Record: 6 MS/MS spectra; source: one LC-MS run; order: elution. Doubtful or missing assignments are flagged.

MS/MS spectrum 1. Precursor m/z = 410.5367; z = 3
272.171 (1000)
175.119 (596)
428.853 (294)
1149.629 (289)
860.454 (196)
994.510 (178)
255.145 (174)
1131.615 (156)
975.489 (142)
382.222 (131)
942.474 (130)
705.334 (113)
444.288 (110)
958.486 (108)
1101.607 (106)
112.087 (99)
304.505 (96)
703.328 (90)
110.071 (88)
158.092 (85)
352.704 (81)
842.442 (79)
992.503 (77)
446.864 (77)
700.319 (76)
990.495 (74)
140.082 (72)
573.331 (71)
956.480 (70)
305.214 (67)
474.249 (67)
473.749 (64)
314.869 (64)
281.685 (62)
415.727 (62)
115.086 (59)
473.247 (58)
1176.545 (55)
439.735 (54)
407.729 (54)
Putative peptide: (tmtpro)-RENSS(ph)PR - tentative, 60%; or none of these - tentative, 40%
Fragment matches: 272.171 (y2) | 175.119 (y1) | 860.454 (b5-H3PO4) | 255.145 (y2-NH3) | 112.087 (imm R-NH3) | 158.092 (y1-NH3) | 352.704 (b3 2+) | 573.331 (b2-NH3) | 305.214 (tag ion)

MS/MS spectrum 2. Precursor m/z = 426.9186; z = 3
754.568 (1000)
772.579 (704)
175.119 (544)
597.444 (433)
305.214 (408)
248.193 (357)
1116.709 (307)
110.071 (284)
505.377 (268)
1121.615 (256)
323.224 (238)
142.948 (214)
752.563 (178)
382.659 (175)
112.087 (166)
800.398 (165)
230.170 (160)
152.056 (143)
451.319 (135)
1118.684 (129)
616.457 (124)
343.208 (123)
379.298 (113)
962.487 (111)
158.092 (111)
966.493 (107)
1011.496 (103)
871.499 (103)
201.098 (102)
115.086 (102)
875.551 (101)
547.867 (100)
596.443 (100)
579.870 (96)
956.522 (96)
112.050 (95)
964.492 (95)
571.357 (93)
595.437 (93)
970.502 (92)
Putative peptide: no peptide assigned

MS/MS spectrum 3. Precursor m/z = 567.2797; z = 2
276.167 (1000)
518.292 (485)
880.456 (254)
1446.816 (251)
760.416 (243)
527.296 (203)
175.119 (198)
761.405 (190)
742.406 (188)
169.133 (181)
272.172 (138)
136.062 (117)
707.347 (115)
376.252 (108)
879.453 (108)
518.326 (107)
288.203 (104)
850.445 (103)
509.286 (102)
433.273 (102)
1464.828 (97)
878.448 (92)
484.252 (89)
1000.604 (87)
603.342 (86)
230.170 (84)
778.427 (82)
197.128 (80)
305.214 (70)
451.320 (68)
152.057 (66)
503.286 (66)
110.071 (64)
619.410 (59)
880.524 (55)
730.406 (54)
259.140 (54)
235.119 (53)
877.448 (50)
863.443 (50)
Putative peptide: (tmtpro)-AS(ph)SLDTR - speculative, 25%; or (tmtpro)-ASS(ph)LDTR - speculative, 20%; or none of these - tentative, 55%
Fragment matches (best match): 276.167 (y2) | 518.292 (precursor-H3PO4 2+) | 760.416 (b5-H3PO4) | 175.119 (y1) | 376.252 (b1) | 305.214 (tag ion) | 259.140 (y2-NH3)

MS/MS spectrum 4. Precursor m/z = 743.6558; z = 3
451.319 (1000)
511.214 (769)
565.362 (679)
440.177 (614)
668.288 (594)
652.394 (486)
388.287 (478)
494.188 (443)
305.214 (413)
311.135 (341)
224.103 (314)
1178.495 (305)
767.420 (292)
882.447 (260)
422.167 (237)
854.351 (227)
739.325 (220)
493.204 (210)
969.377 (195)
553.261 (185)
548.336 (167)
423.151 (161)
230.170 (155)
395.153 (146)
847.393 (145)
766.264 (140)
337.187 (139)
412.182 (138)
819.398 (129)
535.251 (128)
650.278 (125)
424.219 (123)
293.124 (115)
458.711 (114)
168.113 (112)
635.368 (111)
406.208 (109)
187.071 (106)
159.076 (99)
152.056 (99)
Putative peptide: no peptide assigned

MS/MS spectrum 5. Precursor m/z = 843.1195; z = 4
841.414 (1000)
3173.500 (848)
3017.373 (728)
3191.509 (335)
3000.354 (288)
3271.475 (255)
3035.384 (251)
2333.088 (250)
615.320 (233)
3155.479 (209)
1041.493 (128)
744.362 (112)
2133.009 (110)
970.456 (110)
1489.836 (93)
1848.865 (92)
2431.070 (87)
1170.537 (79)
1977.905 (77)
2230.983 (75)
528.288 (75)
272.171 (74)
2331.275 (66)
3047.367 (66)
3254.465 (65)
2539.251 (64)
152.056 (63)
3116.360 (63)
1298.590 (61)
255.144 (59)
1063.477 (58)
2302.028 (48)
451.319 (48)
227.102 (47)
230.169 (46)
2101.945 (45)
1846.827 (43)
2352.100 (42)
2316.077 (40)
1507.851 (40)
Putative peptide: unknown

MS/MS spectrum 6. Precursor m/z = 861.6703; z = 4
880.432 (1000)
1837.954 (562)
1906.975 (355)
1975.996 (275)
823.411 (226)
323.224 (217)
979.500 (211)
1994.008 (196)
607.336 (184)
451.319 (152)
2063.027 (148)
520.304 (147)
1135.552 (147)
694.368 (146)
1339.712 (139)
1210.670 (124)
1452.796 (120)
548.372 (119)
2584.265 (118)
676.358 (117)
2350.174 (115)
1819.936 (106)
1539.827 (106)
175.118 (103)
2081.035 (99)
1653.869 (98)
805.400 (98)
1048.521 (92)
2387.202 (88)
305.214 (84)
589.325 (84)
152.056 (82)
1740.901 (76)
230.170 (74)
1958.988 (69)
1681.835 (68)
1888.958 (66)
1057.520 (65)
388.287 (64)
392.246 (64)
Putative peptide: no peptide assigned

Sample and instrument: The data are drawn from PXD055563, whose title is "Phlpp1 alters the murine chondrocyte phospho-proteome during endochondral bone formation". Sample organism: Mus musculus. Conditions of this sample: material: chondrocytes; extract: phosphopeptide enriched (Fe-NTA); fraction: 07. Protein digestion was performed with trypsin. MS instrument: Orbitrap Fusion Lumos.